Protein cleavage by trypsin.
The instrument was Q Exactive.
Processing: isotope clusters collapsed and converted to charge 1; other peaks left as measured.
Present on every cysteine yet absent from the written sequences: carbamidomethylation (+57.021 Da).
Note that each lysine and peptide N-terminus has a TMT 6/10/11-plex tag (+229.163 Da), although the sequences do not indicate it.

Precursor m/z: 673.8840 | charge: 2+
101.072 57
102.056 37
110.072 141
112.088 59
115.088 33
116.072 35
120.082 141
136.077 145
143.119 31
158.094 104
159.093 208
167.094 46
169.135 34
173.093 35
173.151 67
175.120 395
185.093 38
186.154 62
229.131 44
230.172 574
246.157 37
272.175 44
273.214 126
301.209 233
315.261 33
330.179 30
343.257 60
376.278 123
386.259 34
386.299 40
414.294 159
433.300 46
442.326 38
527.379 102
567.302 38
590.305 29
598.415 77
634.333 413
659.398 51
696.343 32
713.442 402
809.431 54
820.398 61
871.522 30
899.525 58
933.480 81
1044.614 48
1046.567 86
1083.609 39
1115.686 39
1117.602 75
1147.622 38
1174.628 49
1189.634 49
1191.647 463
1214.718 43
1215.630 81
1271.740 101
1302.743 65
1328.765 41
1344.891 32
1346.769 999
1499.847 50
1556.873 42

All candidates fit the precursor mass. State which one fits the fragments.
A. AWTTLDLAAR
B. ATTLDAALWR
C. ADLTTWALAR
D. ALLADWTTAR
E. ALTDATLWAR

The answer is ALLADWTTAR, option D. Matched b and y ions by option: 4 for A, 3 for B, 4 for C, 12 for D and 6 for E.

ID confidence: secure
Fragment annotation:
112.088 → Imm-R-NH3
158.094 → y1-NH3
159.093 → Imm-W
175.120 → y1
229.131 → y2-NH3
230.172 → whole tag
246.157 → y2
273.214 → a1
301.209 → b1
330.179 → y3-NH3
386.299 → a2
414.294 → b2
527.379 → b3
598.415 → b4
634.333 → y5
713.442 → b5
820.398 → y7
871.522 → a6
899.525 → b6
933.480 → y8
1046.567 → y9
1083.609 → b8-H2O
1346.769 → p